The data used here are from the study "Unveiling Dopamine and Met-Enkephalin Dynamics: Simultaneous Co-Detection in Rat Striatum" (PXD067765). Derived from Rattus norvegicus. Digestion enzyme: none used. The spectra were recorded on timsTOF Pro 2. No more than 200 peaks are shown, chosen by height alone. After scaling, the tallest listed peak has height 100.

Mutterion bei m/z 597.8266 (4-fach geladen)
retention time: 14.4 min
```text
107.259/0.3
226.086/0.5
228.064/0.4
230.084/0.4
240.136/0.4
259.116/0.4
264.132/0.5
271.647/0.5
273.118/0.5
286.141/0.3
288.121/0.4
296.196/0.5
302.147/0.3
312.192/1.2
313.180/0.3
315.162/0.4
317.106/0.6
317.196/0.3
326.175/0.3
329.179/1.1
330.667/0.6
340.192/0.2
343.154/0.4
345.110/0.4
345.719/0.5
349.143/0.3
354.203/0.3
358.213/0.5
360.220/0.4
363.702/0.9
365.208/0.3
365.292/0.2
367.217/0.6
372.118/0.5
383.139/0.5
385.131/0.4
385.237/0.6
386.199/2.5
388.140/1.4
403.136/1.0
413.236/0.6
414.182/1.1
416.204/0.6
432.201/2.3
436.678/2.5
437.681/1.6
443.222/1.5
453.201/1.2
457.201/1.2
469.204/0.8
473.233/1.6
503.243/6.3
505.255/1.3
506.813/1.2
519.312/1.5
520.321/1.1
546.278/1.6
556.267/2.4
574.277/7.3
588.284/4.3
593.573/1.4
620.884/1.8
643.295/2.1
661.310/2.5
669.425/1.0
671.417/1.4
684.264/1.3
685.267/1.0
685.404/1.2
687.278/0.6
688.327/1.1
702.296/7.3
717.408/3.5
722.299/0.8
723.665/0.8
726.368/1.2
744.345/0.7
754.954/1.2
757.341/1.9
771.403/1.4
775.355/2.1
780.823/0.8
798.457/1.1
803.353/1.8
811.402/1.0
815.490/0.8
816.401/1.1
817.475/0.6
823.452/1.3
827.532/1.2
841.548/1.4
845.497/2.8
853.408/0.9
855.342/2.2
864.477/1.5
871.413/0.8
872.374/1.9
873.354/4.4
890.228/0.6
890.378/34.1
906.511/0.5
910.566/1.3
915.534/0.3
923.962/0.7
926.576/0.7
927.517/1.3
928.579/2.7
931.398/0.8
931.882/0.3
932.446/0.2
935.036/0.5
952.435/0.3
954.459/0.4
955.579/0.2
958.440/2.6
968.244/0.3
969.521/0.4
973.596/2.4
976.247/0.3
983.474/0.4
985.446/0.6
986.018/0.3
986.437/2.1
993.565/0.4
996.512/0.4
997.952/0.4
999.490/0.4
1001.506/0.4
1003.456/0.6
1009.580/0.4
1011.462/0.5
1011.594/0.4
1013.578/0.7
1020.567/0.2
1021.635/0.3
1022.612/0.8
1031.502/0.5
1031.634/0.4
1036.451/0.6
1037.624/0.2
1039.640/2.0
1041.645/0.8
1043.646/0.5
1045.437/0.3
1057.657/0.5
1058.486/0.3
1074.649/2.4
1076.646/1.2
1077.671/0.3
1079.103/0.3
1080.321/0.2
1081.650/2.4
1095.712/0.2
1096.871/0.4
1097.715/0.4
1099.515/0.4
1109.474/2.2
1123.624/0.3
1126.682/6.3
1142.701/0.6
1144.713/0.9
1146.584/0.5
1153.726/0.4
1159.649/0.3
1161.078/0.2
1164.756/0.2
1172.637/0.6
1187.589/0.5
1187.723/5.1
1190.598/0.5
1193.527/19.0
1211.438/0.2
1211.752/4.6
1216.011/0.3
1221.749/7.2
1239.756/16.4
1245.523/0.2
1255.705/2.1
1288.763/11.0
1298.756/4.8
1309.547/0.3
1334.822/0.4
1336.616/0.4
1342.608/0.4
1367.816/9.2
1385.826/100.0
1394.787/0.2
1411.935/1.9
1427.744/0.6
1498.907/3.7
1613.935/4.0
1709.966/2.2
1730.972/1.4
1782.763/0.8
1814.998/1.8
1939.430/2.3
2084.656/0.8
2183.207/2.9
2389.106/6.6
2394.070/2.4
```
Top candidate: STKDAASNDIPTLTKKEKISLQ [0.99]
PTMs: none
Chemical formula: C102H178N28O37
Calculated mass: 2387.2908 Da
Error: -5.6 ppm
Intensity explained: 55%
Bond coverage: 13 of 21
Source protein: Reticulon-4 (Rtn4, Q9JK11)
Organism: Rattus norvegicus
Fragment ions: internal ASN 273.118, internal IPT 312.192, internal KDA 315.162, internal SND 317.106, y3-H2O 329.179, internal NDI 343.154, internal KDAA 386.199, internal ASND 388.140, internal PTLT 413.236, internal TKDA 416.204, b4 432.201, b5 503.243, a6 546.278, b6-H2O 556.267, b6 574.277, p-NH3(4+) 593.573, b7-H2O 643.295, b7 661.310, internal PTLTKK 669.425, y6 717.408, b8-H2O 757.341, b8 775.355, y14-H2O(2+) 798.457, y7 845.497, b9-H2O 872.374, b9-NH3 873.354, b9 890.378, y8-H2O 955.579, y8 973.596, b10-H2O 985.446, b10-NH3 986.437, b10 1003.456, y9 1074.649, y10 1187.723, y11 1288.763, y12-H2O 1367.816, y12 1385.826, y13 1498.907, y14 1613.935, y15-H2O 1709.966, y16 1814.998